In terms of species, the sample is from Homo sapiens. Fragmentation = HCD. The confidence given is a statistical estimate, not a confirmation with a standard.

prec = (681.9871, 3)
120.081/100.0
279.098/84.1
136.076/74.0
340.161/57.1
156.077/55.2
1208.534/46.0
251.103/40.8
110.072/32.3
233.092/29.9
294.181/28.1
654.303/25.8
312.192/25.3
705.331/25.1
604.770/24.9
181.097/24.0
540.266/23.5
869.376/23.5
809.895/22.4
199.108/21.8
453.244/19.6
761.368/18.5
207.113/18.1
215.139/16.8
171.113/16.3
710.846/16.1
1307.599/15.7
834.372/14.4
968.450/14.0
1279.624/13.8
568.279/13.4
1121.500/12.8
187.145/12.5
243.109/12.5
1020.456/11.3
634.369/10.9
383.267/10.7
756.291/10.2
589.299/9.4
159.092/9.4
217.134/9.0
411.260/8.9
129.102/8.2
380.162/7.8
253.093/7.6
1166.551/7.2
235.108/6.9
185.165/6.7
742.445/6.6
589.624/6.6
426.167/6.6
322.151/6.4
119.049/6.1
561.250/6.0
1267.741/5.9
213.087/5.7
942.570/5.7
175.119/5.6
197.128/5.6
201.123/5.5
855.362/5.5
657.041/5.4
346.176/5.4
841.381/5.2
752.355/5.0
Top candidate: YDFPTLVSTWEHDLPSH 99%
PTMs: none; Monoisotopic mass: 2042.9374 Da; Precursor error: +1.0 ppm; Share of listed intensity explained: 78%; Cleavages seen: 14 of 16; Protein: Interferon-inducible GTPase 5 (IRGC, Q6NXR0); Protein's organism: Homo sapiens; Order not fixed by the main ion series: Y1-D2, H12-D13
Peak assignments:
120.081/100.0 [imm(F)]
279.098/84.1 [b2]
136.076/74.0 [imm(Y)]
340.161/57.1 [y3]
156.077/55.2 [y1]
1208.534/46.0 [y10]
251.103/40.8 [a2]
110.072/32.3 [imm(H)]
233.092/29.9 [?]
294.181/28.1 [internal-PTL-H2O]
654.303/25.8 [y11++]
312.192/25.3 [internal-PTL]
705.331/25.1 [y6]
604.770/24.9 [y10++]
181.097/24.0 [internal-PT-H2O]
540.266/23.5 [y14+++]
869.376/23.5 [?]
809.895/22.4 [y14++]
199.108/21.8 [internal-PT]
453.244/19.6 [y4]
761.368/18.5 [y13++]
207.113/18.1 [?]
215.139/16.8 [internal-TL]
171.113/16.3 [internal-PT-CO]
710.846/16.1 [y12++]
1307.599/15.7 [y11]
834.372/14.4 [y7]
968.450/14.0 [?]
1279.624/13.8 [?]
568.279/13.4 [?]
1121.500/12.8 [y9]
187.145/12.5 [internal-TL-CO]
243.109/12.5 [y2]
1020.456/11.3 [y8]
634.369/10.9 [?]
383.267/10.7 [?]
756.291/10.2 [?]
589.299/9.4 [?]
159.092/9.4 [imm(W)]
217.134/9.0 [?]
411.260/8.9 [internal-PTLV]
129.102/8.2 [?]
380.162/7.8 [?]
253.093/7.6 [internal-HD]
1166.551/7.2 [?]
235.108/6.9 [?]
185.165/6.7 [?]
742.445/6.6 [?]
589.624/6.6 [?]
426.167/6.6 [b3]
322.151/6.4 [y3-H2O]
119.049/6.1 [?]
561.250/6.0 [y9++]
1267.741/5.9 [?]
213.087/5.7 [?]
942.570/5.7 [?]
175.119/5.6 [?]
197.128/5.6 [internal-TL-H2O]
201.123/5.5 [?]
855.362/5.5 [?]
657.041/5.4 [?]
346.176/5.4 [internal-FPT]
841.381/5.2 [?]
752.355/5.0 [?]